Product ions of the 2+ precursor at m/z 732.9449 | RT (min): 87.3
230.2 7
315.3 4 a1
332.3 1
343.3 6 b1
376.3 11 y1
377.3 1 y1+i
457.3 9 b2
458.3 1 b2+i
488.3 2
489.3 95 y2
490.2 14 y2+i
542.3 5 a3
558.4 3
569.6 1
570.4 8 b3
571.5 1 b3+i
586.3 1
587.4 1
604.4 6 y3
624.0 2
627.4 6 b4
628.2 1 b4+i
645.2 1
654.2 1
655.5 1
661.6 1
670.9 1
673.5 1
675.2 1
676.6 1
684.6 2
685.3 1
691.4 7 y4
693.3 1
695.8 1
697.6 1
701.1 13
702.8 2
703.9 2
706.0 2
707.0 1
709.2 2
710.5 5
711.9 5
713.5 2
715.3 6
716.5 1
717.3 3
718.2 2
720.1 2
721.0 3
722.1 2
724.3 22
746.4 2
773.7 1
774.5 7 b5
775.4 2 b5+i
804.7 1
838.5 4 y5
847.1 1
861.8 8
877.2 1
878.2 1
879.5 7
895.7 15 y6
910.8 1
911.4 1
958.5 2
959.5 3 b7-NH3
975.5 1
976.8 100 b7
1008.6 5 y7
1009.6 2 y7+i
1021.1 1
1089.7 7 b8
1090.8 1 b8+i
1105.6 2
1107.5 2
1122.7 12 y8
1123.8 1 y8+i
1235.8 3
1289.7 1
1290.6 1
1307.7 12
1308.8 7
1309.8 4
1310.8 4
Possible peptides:
1. [+229.1629]-INLGFSN[+0.9840]LK[+229.1629] [0.99]
Modifications: a TMT 6/10/11-plex tag on the N-terminus, deamidation on N7 and a TMT 6/10/11-plex tag on K9
Theoretical neutral mass: 1463.8754 Da
Explained intensity: 66%
Bond coverage: 8 of 8
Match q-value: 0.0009
Protein match: Scavenger receptor cysteine-rich domain-containing protein DMBT1 (DMBT1, Q9UGM3)
Location: 1804-1812
Taxon: Homo sapiens
Neutral mass: 1463.875 Da
Order not fixed by the main ion series: none

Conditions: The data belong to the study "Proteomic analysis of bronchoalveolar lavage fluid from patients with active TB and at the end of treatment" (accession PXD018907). The analysed material came from Homo sapiens. The digestion used trypsin. The spectra come from Orbitrap Fusion Lumos, and fragmentation was by CID. Fragments were measured at unit resolution, so match them within 0.5 m/z.